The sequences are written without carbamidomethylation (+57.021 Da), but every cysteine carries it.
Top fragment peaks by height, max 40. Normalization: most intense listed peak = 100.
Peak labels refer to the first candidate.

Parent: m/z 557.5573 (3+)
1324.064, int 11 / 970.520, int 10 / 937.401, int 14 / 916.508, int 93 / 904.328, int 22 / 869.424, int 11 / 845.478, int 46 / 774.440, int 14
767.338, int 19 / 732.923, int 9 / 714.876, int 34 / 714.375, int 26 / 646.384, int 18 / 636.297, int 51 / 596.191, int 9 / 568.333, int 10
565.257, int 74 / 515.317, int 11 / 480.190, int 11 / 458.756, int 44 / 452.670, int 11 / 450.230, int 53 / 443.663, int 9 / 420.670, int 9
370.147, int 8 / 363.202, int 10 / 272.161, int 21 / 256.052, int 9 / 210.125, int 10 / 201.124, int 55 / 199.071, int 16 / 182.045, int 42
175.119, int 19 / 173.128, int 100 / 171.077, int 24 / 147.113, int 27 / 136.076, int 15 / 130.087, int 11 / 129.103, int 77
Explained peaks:
175.119,y1
199.071,b2-CH4SO
363.202,y3
370.147,b7-H2O 2+
443.663,b8-H2O 2+
450.230,y4
452.670,b8 2+
565.257,y5
636.297,y6
767.338,y7
904.328,b8
937.401,y9-CH4SO
Candidate peptides:
- DM[Oxidation]GNHVSM[Oxidation]MADSTSR [90%]
Modified residues: oxidation on M2 and oxidation on M8 | Molecular formula: C62H103N21O27S3 | Theoretical neutral mass: 1669.6494 Da | Precursor mass error: +0.4 ppm | Intensity explained: 29% | Backbone bonds with an ion: 6 of 14 | Precursor neutral mass: 1669.650 Da | Order not shown by the fragments: D1-M8, T13-S14

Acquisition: Digestion of the proteins employed trypsin. The spectra were recorded on Q Exactive HF.